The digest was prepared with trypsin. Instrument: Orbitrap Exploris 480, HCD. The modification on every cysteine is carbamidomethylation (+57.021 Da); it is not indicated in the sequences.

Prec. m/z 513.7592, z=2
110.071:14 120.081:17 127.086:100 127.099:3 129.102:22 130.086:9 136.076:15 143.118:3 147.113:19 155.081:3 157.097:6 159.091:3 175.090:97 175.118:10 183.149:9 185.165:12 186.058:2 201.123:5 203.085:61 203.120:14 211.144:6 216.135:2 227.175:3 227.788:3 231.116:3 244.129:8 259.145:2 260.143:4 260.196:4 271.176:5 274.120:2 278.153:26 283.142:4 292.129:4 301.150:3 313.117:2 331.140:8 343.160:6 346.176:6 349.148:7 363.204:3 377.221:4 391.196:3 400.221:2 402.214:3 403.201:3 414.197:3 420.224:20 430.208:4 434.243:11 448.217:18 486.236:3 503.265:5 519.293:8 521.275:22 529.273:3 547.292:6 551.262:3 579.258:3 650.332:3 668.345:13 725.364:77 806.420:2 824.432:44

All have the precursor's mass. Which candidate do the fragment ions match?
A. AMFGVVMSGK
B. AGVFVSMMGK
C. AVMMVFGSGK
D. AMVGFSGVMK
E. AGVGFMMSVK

AMVGFSGVMK (D). Counting the matched b and y ions gives 4 for A, 1 for B, 2 for C, 9 for D and 1 for E.

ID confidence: very strong, 99%
Fragment ions: 120.081 immonium F; 129.102 y1-H2O; 130.086 y1-NH3; 147.113 y1; 157.097 int(VG); 175.090 a2; 203.085 b2; 203.120 int(MV-CO); 231.116 int(MV); 244.129 int(SGV); 260.143 y2-H2O; 274.120 int(GFS-H2O); 278.153 y2; 292.129 int(GFS); 349.148 int(GFSG); 377.221 y3; 391.196 int(VGFS); 434.243 y4; 503.265 y5-H2O; 521.275 y5; 650.332 y6-H2O; 668.345 y6; 725.364 y7; 806.420 y8-H2O; 824.432 y8